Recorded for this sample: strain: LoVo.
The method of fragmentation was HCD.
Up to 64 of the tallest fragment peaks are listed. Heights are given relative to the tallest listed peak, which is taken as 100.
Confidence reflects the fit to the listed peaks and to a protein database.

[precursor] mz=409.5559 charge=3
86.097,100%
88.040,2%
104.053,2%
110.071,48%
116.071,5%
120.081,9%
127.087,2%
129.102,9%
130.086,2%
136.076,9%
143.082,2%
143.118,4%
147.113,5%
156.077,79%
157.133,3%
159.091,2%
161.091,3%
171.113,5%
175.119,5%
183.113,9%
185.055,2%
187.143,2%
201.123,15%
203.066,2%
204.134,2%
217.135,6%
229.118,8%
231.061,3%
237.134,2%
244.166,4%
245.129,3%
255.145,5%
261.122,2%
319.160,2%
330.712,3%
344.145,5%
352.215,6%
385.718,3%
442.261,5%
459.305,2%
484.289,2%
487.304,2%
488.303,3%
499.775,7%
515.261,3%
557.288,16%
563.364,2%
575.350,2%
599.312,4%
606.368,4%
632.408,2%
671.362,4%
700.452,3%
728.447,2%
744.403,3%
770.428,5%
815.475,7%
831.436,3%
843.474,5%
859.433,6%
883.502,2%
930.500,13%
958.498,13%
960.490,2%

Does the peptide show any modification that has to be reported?
No reportable modification.

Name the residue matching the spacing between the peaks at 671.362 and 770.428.
Difference 99.066, in line with valine (V) (residue mass 99.068).

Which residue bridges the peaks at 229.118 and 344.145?
The step is 115.027; aspartate (D) has residue mass 115.027 and matches it.

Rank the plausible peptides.
* LDDLVRPYVH - firm, 99%

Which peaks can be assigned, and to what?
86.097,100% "imm. L/I"
88.040,2% "imm. D"
104.053,2% "?"
110.071,48% "imm. H"
116.071,5% "?"
120.081,9% "?"
127.087,2% "?"
129.102,9% "?"
130.086,2% "?"
136.076,9% "imm. Y"
143.082,2% "?"
143.118,4% "?"
147.113,5% "?"
156.077,79% "y1"
157.133,3% "?"
159.091,2% "?"
161.091,3% "?"
171.113,5% "?"
175.119,5% "?"
183.113,9% "?"
185.055,2% "?"
187.143,2% "?"
201.123,15% "a2"
203.066,2% "DD-CO internal"
204.134,2% "?"
217.135,6% "?"
229.118,8% "b2"
231.061,3% "DD internal"
237.134,2% "y2-H2O"
244.166,4% "?"
245.129,3% "?"
255.145,5% "y2"
261.122,2% "PY internal"
319.160,2% "?"
330.712,3% "?"
344.145,5% "b3"
352.215,6% "?"
385.718,3% "y6 2+"
442.261,5% "y7 2+"
459.305,2% "?"
484.289,2% "DLVR internal"
487.304,2% "?"
488.303,3% "?"
499.775,7% "y8 2+"
515.261,3% "y4"
557.288,16% "y9 2+"
563.364,2% "?"
575.350,2% "?"
599.312,4% "?"
606.368,4% "?"
632.408,2% "?"
671.362,4% "y5"
700.452,3% "?"
728.447,2% "?"
744.403,3% "?"
770.428,5% "y6"
815.475,7% "?"
831.436,3% "?"
843.474,5% "?"
859.433,6% "?"
883.502,2% "?"
930.500,13% "?"
958.498,13% "?"
960.490,2% "?"

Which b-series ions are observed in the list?
b2 and b3.

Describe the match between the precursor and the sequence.
Calculation gives m/z 409.5558, hence an error of +0.3 ppm.

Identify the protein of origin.
Splicing factor 3B subunit 1 (SF3B1, O75533), residues 563 to 572.